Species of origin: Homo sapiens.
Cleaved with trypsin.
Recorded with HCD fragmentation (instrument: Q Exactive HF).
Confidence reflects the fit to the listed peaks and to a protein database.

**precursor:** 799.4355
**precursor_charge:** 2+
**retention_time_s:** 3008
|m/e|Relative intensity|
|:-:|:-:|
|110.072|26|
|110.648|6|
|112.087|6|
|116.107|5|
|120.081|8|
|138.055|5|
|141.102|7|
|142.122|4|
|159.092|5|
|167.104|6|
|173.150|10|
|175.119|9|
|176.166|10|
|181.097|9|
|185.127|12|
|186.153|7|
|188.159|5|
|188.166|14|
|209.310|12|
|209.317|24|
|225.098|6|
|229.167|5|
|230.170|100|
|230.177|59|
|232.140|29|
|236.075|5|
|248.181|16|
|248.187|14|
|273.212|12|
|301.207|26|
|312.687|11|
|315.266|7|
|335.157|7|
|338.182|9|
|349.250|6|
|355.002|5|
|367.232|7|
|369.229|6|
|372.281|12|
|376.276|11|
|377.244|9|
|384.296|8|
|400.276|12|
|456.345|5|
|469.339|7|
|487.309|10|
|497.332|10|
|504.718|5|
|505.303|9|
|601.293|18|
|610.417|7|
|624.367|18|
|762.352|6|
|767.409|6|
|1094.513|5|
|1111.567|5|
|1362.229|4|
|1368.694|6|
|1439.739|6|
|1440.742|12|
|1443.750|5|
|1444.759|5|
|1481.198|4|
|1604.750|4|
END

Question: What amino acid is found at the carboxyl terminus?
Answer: That is arginine (R).

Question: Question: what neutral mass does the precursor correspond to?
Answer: Neutral mass: 1596.856 Da; formula: (m/z − 1.00728) × 2.

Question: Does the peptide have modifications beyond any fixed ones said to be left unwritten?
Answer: Yes, it carries a TMT 6/10/11-plex tag on the N-terminus.

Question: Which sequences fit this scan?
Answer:
  [+229.1629]-AVSHLVTWQDGR 99%

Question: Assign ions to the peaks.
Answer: tag ion 230.170, y2 232.140, b1 301.207, Imm-H 110.072, b4 624.367, b2 400.276, a2 372.281, a1 273.212, b3 487.309, int. SHL 338.182, y1 175.119, y6 762.352, Imm-R-NH3 112.087, Imm-W 159.092, y9 1111.567

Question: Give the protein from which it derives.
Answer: Sedoheptulokinase (SHPK, Q9UHJ6), residues 120 to 131.